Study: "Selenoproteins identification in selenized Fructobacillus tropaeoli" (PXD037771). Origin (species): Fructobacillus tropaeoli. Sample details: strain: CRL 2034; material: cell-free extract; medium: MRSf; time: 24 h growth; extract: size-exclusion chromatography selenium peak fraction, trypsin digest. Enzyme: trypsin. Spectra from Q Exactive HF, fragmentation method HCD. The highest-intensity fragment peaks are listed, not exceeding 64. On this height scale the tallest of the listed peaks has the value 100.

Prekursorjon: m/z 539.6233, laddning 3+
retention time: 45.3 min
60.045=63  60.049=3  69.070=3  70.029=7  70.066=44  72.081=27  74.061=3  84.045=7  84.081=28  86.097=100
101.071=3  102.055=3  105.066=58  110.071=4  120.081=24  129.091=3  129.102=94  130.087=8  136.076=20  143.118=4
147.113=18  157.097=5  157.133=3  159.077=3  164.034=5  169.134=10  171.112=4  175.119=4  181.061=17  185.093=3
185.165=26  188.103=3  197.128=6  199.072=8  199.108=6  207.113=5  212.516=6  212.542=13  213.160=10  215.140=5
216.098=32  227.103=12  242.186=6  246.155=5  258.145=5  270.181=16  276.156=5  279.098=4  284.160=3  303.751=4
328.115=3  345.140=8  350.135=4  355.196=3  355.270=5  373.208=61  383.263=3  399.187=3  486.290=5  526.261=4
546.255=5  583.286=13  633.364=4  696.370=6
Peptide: SQELKPVSDFIPEK [confident]
Formula: C73H117N17O24
Calculated monoisotopic mass: 1615.8457 Da
Share of listed intensity explained: 69%
Source protein: ATPase component (PstB) (FTRO_0013610, A0A3F3GZ30)
Protein positions: 5-18
Taxon: Fructobacillus tropaeoli
Observed mass: 1615.848 Da
Fragment assignments: 86.097 [immonium L/I]; 129.102 [y1-H2O]; 60.045 [a1]; 373.208 [y3]; 70.066 [immonium P]; 216.098 [b2]; 84.081 [immonium K-NH3]; 72.081 [immonium V]; 120.081 [immonium F]; 147.113 [y1]; 227.103 [internal PE]; 169.134 [internal PV-CO]; 199.072 [b2-NH3]; 130.087 [y1-NH3]; 345.140 [b3]; 84.045 [immonium E-H2O]; 199.108 [internal PE-CO]; 242.186 [internal LK]; 197.128 [internal PV]; 546.255 [internal PVSDF]; 486.290 [y4]; 276.156 [y2]; 258.145 [y2-H2O]; 350.135 [internal SDF]; 633.364 [y5]; 101.071 [immonium Q]; 188.103 [a2]; 74.061 [y1(2+)]; 102.055 [immonium E]; 328.115 [b3-NH3]; 399.187 [internal PVSD]; 355.196 [y3-H2O]; 284.160 [internal PVS]